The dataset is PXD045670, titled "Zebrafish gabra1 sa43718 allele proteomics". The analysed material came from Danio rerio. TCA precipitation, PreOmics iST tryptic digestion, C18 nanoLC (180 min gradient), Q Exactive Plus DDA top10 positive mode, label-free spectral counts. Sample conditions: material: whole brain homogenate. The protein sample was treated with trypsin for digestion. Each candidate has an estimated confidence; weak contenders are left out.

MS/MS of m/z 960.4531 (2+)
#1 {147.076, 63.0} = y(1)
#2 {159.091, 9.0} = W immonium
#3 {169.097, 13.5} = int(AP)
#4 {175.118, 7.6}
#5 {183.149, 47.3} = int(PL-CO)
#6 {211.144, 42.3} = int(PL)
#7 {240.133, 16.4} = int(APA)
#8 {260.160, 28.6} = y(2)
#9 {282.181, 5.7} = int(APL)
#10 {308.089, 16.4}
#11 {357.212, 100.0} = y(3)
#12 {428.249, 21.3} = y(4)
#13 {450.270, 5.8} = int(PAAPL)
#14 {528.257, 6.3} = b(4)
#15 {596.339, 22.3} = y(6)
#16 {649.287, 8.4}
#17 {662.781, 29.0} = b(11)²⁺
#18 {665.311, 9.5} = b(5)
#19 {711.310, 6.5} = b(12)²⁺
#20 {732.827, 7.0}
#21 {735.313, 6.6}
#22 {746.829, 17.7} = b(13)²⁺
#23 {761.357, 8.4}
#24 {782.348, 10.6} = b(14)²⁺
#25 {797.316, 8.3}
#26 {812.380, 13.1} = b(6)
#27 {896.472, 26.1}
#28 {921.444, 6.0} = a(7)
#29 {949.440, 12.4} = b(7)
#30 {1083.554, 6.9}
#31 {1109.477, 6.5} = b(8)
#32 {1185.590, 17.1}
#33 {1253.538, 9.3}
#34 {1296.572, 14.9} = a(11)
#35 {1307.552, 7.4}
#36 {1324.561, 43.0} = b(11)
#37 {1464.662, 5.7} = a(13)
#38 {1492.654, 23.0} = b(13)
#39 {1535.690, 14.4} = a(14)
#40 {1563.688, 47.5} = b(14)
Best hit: WQNVHFHC[Carbamidomethyl]SGAPAAPLQ
Chance of being right: 0.99
Elemental formula: C86H122N26O23S
Theoretical neutral mass: 1918.8897 Da
Error: +1.0 ppm
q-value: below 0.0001
Protein: calcium/calmodulin-dependent protein kinase (camk2b1, A0A8M9Q3H8)
Taxon: Danio rerio
Observed mass: 1918.892 Da
Stretches of unproven order: W1-V4, S9-A11